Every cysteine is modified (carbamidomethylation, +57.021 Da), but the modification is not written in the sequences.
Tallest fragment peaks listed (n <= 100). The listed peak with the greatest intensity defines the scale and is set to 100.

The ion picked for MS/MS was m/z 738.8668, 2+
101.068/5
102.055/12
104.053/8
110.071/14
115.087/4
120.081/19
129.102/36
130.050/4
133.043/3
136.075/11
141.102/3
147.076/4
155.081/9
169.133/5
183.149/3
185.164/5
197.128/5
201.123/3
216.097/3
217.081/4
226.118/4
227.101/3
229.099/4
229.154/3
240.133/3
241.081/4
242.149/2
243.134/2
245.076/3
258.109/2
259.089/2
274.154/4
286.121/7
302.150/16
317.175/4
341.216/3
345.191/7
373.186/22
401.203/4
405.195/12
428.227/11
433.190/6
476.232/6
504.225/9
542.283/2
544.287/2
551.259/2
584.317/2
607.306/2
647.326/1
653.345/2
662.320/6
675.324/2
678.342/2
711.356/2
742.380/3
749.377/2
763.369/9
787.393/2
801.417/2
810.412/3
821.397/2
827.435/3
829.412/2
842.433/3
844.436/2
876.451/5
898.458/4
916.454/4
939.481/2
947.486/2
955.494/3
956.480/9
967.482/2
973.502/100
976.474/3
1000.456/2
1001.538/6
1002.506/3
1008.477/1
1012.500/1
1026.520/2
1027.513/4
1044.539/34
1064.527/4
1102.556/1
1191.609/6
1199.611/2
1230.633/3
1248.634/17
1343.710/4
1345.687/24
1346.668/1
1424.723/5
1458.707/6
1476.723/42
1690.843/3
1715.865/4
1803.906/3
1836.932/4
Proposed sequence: MPGFAPLTSRGSQQ
Reliability: very high, 99%
Not ruled out: none in contention
Mods: none
Chemical formula: C63H101N19O20S
Cleavages seen: 9 of 13
Measured neutral mass: 1475.719 Da
Residues the ladder does not order: S9-Q13
Explained peaks: imm M at 104.053, imm F at 120.081, y1-NH3 at 130.050, y1 at 147.076, internal PG at 155.081, internal SQ at 216.097, b2 at 229.099, y2-NH3 at 258.109, b3 at 286.121, internal PGF at 302.150, y7-H2O 2+ at 373.186, a4 at 405.195, b4 at 433.190, a5 at 476.232, b5 at 504.225, y6 at 662.320, y7 at 763.369, y8 at 876.451, y9-H2O at 955.494, y9-NH3 at 956.480, y9 at 973.502, y10-H2O at 1026.520, y10-NH3 at 1027.513, y10 at 1044.539, y11 at 1191.609, y12 at 1248.634, y13 at 1345.687, precursor at 1476.723

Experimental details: Sample source (organism): Mus musculus. Sample preparation did not include digestion with a protease. Run on Q Exactive.